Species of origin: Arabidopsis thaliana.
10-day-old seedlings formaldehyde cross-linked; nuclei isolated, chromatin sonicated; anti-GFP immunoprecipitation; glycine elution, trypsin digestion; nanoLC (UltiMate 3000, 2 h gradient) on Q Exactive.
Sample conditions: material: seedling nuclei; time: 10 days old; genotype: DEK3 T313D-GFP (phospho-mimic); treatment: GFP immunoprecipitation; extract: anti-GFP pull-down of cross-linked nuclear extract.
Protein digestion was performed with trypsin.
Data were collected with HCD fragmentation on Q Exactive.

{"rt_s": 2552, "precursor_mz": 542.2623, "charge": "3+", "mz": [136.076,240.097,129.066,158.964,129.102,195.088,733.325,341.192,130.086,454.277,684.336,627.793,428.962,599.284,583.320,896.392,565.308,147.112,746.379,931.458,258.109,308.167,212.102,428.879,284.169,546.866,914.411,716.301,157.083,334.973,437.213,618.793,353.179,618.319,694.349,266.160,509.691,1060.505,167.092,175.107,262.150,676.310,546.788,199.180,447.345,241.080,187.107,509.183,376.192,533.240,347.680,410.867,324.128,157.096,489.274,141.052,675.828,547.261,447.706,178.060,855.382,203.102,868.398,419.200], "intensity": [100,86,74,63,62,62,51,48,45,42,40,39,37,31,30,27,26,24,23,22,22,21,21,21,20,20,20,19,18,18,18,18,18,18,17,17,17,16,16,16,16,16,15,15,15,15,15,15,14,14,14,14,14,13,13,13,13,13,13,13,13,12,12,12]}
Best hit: EQLGHEGYQEIGHK (almost certain)
Mods: none | Chemical formula: C70H105N21O24 | Calculated monoisotopic mass: 1623.7641 Da | Matched intensity: 61% | Backbone bonds with an ion: 11 of 13 | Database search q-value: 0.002
Annotated peaks:
y1-H2O 129.10
y1-NH3 130.09
Y immonium 136.08
y1 147.11
internal GH-CO 167.09
internal GH 195.09
b2-H2O 240.10
b2-NH3 241.08
b2 258.11
y2-H2O 266.16
y2 284.17
internal GHE 324.13
y3 341.19
y6-NH3^2+ 347.68
b3-H2O 353.18
internal LGHE 437.21
y4 454.28
b5-H2O 547.26
y5-H2O 565.31
y5 583.32
y10^2+ 599.28
y11-H2O^2+ 618.79
y11^2+ 627.79
y12-NH3^2+ 675.83
b6-H2O 676.31
y12^2+ 684.34
y6-NH3 694.35
b7-H2O 733.33
b8-H2O 896.39
b8 914.41
y8 931.46
y9 1060.51